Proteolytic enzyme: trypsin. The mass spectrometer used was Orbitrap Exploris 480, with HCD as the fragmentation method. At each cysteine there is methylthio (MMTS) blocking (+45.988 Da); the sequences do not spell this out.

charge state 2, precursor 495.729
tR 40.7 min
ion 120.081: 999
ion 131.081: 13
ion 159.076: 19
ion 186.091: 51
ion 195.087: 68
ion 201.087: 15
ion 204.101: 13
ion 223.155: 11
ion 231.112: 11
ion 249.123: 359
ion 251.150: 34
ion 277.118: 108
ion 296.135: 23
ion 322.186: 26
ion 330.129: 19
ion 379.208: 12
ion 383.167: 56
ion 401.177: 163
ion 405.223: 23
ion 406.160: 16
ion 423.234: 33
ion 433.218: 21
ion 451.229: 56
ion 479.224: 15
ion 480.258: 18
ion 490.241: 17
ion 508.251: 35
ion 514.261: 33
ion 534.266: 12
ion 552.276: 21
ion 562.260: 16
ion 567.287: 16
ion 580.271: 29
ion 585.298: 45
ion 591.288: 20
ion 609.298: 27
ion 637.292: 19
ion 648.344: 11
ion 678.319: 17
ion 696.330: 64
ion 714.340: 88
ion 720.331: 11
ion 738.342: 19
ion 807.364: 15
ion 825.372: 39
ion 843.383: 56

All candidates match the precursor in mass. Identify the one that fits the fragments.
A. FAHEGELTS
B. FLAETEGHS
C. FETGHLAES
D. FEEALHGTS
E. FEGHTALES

Candidate D: FEEALHGTS. b and y ions matched in the spectrum: 1 for A, 2 for B, 3 for C, 7 for D and 3 for E.

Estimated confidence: secure
Fragment annotation: 401.18 (y4) | 514.26 (y5) | 585.30 (y6) | 714.34 (y7) | 843.38 (y8) | 277.12 (b2) | 406.16 (b3) | 383.17 (y4-H2O) | 567.29 (y6-H2O) | 696.33 (y7-H2O) | 825.37 (y8-H2O) | 249.12 (a2) | 131.08 (int GT-CO) | 159.08 (int GT) | 195.09 (int HG) | 201.09 (int EA) | 223.16 (int LH-CO) | 251.15 (int LH) | 296.14 (int HGT) | 322.19 (int ALH) | 330.13 (int EEA) | 379.21 (int ALHG) | 451.23 (int EALH) | 120.08 (imm F)